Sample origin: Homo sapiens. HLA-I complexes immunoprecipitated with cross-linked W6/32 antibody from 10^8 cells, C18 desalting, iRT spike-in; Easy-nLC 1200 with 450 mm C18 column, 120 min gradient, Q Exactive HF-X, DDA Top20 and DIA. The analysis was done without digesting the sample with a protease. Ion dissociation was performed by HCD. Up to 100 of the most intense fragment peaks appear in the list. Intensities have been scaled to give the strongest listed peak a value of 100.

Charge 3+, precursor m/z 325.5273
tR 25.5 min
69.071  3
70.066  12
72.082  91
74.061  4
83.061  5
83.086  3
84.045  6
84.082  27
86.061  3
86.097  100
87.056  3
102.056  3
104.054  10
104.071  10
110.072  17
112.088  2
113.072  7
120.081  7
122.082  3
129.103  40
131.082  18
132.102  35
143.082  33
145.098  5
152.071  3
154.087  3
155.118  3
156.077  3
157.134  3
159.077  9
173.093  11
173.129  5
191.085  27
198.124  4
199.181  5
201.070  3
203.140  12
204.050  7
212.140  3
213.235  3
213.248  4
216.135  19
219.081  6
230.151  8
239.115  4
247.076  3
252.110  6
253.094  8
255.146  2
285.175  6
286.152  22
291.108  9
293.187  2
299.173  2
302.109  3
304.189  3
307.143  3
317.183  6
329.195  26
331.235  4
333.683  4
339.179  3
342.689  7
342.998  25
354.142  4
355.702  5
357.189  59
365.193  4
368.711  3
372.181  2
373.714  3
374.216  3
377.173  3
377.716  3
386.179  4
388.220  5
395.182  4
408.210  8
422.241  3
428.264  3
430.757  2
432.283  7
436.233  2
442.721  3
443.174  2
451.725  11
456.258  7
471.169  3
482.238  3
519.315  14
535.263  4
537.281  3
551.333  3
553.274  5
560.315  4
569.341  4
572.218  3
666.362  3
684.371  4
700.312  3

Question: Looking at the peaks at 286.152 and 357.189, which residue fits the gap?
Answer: Peak-to-peak difference 71.037; matches alanine (A), residue mass 71.037.

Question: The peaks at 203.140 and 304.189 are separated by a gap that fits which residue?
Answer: Measured gap 101.049 versus residue mass 101.048: a match to threonine (T).

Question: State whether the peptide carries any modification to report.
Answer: No, there is none to report.

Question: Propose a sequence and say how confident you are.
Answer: REAVSKTAL
P(correct): 0.99

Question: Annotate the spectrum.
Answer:
72.082 → V immonium
74.061 → T immonium
84.045 → E-H2O immonium
84.082 → K-NH3 immonium
86.097 → L/I immonium
102.056 → E immonium
112.088 → R-NH3 immonium
132.102 → y1
145.098 → int. TA-CO
173.093 → int. TA
198.124 → int. SK-H2O
203.140 → y2
212.140 → int. KT-H2O
216.135 → int. SK
230.151 → int. KT
286.152 → b2
299.173 → int. SKT-H2O
304.189 → y3
317.183 → int. SKT
329.195 → a3
339.179 → b3-H2O
357.189 → b3
377.716 → b7-H2O++
388.220 → int. SKTA
422.241 → b8++
428.264 → a4
432.283 → y4
456.258 → b4
519.315 → y5

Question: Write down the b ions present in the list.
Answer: b2, b3, b4 and b8.

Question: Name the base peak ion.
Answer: The peak at m/z 86.097 comes from L/I immonium, that is, the immonium ion of leucine or isoleucine.

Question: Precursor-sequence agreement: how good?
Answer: Computed m/z 325.5258, giving +4.5 ppm error.